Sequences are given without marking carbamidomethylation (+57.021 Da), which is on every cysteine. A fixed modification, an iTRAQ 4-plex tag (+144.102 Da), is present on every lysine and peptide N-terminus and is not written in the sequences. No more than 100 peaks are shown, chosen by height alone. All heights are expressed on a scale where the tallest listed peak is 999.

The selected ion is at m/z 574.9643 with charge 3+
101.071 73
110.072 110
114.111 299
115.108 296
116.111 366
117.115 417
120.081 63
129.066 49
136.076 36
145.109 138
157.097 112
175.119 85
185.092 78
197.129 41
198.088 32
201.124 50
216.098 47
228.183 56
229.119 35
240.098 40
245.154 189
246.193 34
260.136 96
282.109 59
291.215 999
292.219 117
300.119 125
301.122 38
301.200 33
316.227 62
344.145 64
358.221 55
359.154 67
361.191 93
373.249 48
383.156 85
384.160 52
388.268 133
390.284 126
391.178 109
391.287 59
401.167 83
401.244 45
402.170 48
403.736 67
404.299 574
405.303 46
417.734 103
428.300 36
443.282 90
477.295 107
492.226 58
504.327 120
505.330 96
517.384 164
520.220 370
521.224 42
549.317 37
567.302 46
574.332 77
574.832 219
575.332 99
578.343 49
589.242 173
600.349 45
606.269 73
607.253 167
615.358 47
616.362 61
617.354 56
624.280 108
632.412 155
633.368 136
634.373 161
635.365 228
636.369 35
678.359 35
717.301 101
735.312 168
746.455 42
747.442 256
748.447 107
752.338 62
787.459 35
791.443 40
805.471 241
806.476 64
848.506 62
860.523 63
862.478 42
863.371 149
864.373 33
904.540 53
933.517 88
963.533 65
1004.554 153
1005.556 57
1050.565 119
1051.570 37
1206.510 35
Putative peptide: DMESQQLDDILK [confident, 99%]
Calculated mass: 1721.8749 Da
Precursor mass error: -2.2 ppm
Explained intensity: 52%
From protein: Sodium/potassium-transporting ATPase subunit alpha-4 (Atp1a4, Q9WV27)
Species: Mus musculus
Measured neutral mass: 1721.871 Da
Ion assignments: 291.215 -> y(1) +K, 404.299 -> y(2) +L, 517.384 -> y(3) +I, 632.412 -> y(4) +D, 747.442 -> y(5) +D, 860.523 -> y(6) +L, 260.136 -> b(1) +D, 391.178 -> b(2) +M, 520.220 -> b(3) +E, 607.253 -> b(4) +S, 735.312 -> b(5) +Q, 863.371 -> b(6) +Q, 1206.510 -> b(9) +LDD, 589.242 -> b(4)-H2O, 717.301 -> b(5)-H2O, 492.226 -> a(3), 198.088 -> internal SQ-H2O, 201.124 -> internal LD-CO, 216.098 -> internal SQ, 229.119 -> internal LD, 344.145 -> internal LDD, 101.071 -> Imm-Q, 145.109 -> intact tag, 114.111 -> tag reporter, 115.108 -> tag reporter, 116.111 -> tag reporter, 117.115 -> tag reporter, 292.219 -> y(1) isotope, 405.303 -> y(2) isotope, 521.224 -> b(3) isotope, 748.447 -> y(5) isotope, 864.373 -> b(6) isotope

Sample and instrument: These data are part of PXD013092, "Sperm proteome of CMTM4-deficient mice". The origin of the sample is Mus musculus. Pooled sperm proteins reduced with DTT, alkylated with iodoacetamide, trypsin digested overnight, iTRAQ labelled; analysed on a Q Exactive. Sample details: material: sperm; itraq mix: Cmtm4 knockout and wild type. Proteins were proteolysed with trypsin. Acquired on Q Exactive.